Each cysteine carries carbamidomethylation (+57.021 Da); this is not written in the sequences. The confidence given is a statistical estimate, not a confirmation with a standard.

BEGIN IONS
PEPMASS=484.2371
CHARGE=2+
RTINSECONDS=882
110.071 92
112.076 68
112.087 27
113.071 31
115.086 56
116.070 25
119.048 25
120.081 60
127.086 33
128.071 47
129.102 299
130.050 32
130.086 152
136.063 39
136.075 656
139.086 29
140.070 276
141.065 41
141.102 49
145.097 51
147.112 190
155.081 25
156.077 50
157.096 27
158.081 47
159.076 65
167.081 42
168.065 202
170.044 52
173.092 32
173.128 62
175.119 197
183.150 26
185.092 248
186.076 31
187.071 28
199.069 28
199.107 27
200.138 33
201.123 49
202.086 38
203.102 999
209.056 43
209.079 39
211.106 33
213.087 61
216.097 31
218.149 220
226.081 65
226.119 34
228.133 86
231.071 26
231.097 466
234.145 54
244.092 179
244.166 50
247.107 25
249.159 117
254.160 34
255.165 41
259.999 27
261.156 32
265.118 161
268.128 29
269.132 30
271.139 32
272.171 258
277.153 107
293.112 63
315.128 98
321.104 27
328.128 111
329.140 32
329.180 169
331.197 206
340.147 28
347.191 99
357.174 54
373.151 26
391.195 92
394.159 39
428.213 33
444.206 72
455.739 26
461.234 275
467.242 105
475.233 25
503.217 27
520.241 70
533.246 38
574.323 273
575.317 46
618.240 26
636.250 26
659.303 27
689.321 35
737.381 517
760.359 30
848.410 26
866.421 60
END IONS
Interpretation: TEYLNEAK
ID confidence: 90%
Formula: C42H66N10O16; Theoretical neutral mass: 966.4658 Da; Error: -6.4 ppm; Share of listed intensity explained: 60%; Cleavages seen: 7 of 7; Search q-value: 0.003; Neutral mass: 966.460 Da; Specificity: one end was not made by the enzyme
Ion assignments: 147.112 y1, 218.149 y2, 347.191 y3, 461.234 y4, 574.323 y5, 737.381 y6, 866.421 y7, 231.097 b2, 394.159 b3, 129.102 y1-H2O, 130.086 y1-NH3, 200.138 y2-H2O, 201.123 y2-NH3, 329.180 y3-H2O, 444.206 y4-NH3, 848.410 y7-H2O, 213.087 b2-H2O, 203.102 a2, 475.233 prec-H2O++, 216.097 NE-CO internal, 226.081 NE-H2O internal, 228.133 LN internal, 244.092 NE internal, 249.159 YL-CO internal, 265.118 EY-CO internal, 277.153 YL internal, 293.112 EY internal, 315.128 NEA internal, 357.174 LNE internal, 391.195 YLN internal, 428.213 LNEA internal, 520.241 EYLN internal, 136.075 Y immonium

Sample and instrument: The protease used was trypsin. How were the spectra acquired? On Q Exactive, using HCD.